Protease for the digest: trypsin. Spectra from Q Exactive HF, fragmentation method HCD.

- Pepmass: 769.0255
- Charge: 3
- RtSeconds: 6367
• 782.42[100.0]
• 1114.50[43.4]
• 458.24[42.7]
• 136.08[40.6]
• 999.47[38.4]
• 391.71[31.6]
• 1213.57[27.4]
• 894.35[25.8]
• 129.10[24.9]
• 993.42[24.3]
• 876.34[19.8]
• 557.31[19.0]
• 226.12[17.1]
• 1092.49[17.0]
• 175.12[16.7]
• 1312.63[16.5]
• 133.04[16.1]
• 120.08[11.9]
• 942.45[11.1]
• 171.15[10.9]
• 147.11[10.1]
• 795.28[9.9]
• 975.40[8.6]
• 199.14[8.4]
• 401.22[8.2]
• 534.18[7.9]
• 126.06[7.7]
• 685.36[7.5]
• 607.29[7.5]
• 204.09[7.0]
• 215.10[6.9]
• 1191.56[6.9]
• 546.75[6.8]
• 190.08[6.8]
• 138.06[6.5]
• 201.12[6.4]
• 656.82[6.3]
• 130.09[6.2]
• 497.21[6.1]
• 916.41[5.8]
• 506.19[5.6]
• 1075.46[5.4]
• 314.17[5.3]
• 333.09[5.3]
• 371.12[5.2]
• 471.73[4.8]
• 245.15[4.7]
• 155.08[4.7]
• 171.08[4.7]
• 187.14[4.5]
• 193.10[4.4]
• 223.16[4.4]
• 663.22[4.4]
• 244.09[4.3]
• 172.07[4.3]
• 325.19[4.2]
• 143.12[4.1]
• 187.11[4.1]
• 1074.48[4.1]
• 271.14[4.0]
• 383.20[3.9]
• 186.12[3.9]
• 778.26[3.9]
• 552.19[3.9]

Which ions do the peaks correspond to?
175.12 = y1, 401.22 = y3, 458.24 = y4, 557.31 = y5, 685.36 = y6, 782.42 = y7, 391.71 = y7++, 942.45 = y8, 471.73 = y8++, 999.47 = y9, 1114.50 = y10, 1213.57 = y11, 607.29 = y11++, 1312.63 = y12, 656.82 = y12++, 552.19 = b5, 795.28 = b7, 894.35 = b8, 993.42 = b9, 1092.49 = b10, 1191.56 = b11, 371.12 = b4-H2O, 534.18 = b5-H2O, 663.22 = b6-H2O, 778.26 = b7-NH3, 876.34 = b8-H2O, 975.40 = b9-H2O, 1074.48 = b10-H2O, 1075.46 = b10-NH3, 155.08 = GP internal, 171.15 = VV-CO internal, 187.11 = VD-CO internal, 199.14 = VV internal, 215.10 = VD internal, 226.12 = PQ internal, 244.09 = EN internal, 314.17 = VVD internal, 325.19 = PQV internal, 333.09 = DGC[Carbamidomethyl] internal, 133.04 = imm. C(cam), 136.08 = imm. Y

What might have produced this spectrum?
ESDGYENVVVVDGC[Carbamidomethyl]PQVGPER - 99%

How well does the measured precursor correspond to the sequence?
The error is +9.5 ppm relative to the theoretical m/z of 769.0182.

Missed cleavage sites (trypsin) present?
Zero missed sites.

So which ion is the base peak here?
The peak at m/z 782.42 is the ion y7, which here means the last 7 residues (PQVGPER), charge 1+.